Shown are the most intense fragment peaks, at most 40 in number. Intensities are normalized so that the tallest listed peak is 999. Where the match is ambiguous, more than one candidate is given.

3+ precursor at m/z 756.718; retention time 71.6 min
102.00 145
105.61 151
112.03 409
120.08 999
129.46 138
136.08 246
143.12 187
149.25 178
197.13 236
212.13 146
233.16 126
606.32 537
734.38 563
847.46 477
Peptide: QLEIM(+15.99)HIYETFIQTVSSGR (confidence 0.60); or anything else (confidence 0.40)
Neutral mass: 2267.132 Da
Assignments: Imm-F 120.08; Imm-Y 136.08; y6+ 606.32; y7+ 734.38; y8+ 847.46

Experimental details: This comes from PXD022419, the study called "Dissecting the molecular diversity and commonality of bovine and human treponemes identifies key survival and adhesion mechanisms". Experimental condition: organism: Treponema pedis; material: cell pellet. Protease: trypsin. Mass spectrometer used: Q Exactive.